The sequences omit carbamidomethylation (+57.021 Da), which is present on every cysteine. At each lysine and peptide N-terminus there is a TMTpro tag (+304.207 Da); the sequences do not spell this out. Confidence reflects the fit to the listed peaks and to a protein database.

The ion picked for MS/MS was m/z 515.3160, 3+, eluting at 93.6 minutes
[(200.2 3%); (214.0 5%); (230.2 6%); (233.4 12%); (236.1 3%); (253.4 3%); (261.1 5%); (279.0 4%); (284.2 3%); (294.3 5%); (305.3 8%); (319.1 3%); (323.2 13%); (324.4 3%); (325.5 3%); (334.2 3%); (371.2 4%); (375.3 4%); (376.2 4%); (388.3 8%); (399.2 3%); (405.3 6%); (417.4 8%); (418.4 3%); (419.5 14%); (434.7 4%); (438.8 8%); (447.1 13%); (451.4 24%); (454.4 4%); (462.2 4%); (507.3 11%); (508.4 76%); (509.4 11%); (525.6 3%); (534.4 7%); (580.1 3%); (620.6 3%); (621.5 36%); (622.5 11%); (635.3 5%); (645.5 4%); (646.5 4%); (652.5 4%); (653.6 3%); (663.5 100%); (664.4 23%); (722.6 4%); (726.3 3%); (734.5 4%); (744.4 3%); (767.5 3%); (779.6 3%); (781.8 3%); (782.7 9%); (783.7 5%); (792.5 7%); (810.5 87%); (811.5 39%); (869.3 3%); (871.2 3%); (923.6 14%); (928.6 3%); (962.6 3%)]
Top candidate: AASEFILGK
Chance of being right: 99%
Next best: n/a
Mods: only the fixed ones; Formula: C59[13C]14H120N12[15N]4O19; Monoisotopic mass: 1542.9267 Da; Mass error: -0.3 ppm; Cleavages seen: 6 of 8; Observed mass: 1542.926 Da
Peak assignments:
- 323.2: b4-H2O 2+
- 419.5: a2
- 451.4: y1
- 508.4: y2
- 509.4: y2 M+1
- 534.4: b3
- 621.5: y3
- 622.5: y3 M+1
- 663.5: b4
- 664.4: b4 M+1
- 734.5: y4
- 792.5: b5-H2O
- 810.5: b5
- 811.5: b5 M+1
- 923.6: b6

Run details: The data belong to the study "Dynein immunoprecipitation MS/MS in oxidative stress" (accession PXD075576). Sample origin: Homo sapiens. enzyme=trypsin. Fragmentation by HCD; spectra measured on Orbitrap Eclipse. MS2 resolution: low (0.5 m/z tolerance).